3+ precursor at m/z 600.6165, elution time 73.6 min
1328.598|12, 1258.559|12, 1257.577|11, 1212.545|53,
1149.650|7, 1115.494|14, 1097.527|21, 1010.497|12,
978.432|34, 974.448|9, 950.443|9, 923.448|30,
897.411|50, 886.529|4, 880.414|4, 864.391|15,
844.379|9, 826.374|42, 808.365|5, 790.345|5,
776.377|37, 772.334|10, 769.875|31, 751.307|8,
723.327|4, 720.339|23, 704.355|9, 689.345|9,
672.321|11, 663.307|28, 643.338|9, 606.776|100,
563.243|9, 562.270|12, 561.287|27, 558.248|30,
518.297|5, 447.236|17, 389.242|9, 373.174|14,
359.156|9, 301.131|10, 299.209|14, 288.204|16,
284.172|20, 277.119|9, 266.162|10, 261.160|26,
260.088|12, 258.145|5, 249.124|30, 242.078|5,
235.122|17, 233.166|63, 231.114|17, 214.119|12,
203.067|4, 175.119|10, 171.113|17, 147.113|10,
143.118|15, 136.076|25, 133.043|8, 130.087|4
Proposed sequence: LGSDVAC[Carbamidomethyl]SLAYTDYHK
How sure: firm, 99%
Competing matches: -
PTMs: carbamidomethylation on C7
Molecular formula: C78H118N20O27S
Share of listed intensity explained: 31%
Protein's organism: Mus musculus
Neutral mass: 1798.828 Da
Stretches of unproven order: L1-G2, A6-C7, T12-D13
Explained peaks:
y_1	147.11
y_2	284.17
y_3	447.24
y_5	663.31
y_6	826.37
y_7	897.41
y_8	1010.50
y_9	1097.53
y_11	1328.60
b_2	171.11
b_3	258.15
b_4	373.17
b_8	790.35
y_1-NH3	130.09
y_2-H2O	266.16
y_6-H2O	808.37
b_8-H2O	772.33
a_2	143.12
int. GSD-H2O	242.08
int. GSD	260.09
int. GSDV	359.16
imm. C(cam)	133.04
imm. Y	136.08
Another precursor seems to contribute: IFVGGIPHNC[Carbamidomethyl]GETELR (3+, m/z 600.30): y_1 175.12, b_2 261.16, y_2 288.20, y_4 518.30, y_6 704.36, y_7 864.39, y_8 978.43, y_9 1115.49, y_10 1212.55

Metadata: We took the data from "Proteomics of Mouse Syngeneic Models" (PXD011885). organism=Mus musculus. The sample: strain: EL4; tumor type: T cell lymphoma; extract: membrane-enriched fraction. Protease for the digest: trypsin. Spectra were recorded on Q Exactive using HCD fragmentation.